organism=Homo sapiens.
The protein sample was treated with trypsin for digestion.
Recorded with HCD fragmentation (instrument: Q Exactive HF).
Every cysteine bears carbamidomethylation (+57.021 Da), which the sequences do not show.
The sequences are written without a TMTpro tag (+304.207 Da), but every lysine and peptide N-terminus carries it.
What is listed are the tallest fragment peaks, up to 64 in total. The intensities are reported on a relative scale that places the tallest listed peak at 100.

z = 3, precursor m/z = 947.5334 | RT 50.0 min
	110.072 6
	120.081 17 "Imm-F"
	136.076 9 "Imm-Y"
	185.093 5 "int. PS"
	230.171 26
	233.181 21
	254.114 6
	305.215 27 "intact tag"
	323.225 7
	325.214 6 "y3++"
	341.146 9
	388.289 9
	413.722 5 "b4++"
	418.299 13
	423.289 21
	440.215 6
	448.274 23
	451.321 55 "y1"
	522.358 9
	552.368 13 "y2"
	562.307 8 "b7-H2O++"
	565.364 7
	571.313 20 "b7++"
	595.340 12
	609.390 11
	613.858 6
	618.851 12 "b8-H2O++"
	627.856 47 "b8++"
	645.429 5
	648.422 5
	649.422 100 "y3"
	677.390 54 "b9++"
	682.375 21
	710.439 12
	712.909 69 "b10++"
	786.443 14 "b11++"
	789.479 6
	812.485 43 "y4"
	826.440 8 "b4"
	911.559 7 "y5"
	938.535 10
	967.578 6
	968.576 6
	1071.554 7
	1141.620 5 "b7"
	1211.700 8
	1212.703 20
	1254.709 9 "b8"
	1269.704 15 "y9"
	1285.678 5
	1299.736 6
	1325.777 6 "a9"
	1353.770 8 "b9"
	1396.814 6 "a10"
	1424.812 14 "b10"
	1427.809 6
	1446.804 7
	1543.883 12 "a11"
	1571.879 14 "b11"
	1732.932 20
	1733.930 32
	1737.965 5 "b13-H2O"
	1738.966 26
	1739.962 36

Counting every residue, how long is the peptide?
20 amino acid residues.

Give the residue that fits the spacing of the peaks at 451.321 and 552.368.
A gap of 101.047 fits threonine (T), residue mass 101.048.

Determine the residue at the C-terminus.
It is lysine (K).

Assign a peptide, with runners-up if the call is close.
- RYSDLTTLVAFPSSSVYPTK 99%

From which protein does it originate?
DNA replication licensing factor MCM3 (MCM3, P25205), residues 158 to 177.

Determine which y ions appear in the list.
y1, y2, y3, y4, y5 and y9.